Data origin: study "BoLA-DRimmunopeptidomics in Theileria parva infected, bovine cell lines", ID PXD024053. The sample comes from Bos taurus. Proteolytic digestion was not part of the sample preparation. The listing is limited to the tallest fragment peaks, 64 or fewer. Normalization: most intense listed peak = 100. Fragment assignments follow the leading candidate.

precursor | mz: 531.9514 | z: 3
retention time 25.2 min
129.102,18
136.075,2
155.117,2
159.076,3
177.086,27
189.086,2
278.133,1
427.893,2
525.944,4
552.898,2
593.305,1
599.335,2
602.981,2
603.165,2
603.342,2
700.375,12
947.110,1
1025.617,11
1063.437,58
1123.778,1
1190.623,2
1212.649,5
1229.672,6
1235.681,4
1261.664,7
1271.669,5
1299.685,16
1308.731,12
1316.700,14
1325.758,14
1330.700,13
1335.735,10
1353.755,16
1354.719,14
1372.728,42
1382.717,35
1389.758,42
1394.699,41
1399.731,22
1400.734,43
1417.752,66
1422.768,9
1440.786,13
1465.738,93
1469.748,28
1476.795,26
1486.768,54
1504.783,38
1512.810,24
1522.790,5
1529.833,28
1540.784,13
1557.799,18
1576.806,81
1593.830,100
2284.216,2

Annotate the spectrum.
177.09 y(2) +SA; 278.13 y(3) +T; 1394.70 y(13); 1465.74 y(14) +A; 1025.62 b(9); 1229.67 b(11) +GM[+15.9949]; 1316.70 b(12) +S; 1417.75 b(13) +T; 1504.78 b(14) +S; 159.08 y(2)-H2O; 1330.70 y(13)-CH4SO; 1212.65 b(11)-NH3; 1299.69 b(12)-NH3; 1353.76 b(13)-CH4SO; 1399.73 b(13)-H2O; 1400.73 b(13)-NH3; 700.38 b(13)-H2O^2; 1440.79 b(14)-CH4SO; 1486.77 b(14)-H2O; 1389.76 a(13); 1476.80 a(14); 525.94 p-H2O^3; 1593.83 p; 189.09 internal ST

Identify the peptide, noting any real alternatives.
KATLRIARDGM[+15.9949]STSA (high, 99%)

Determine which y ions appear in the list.
y2, y3, y13 and y14.

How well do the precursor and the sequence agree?
The expected m/z is 531.9508, making the error +1.2 ppm.

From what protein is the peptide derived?
Apolipoprotein B (APOB, E1BNR0), residues 1639 to 1653.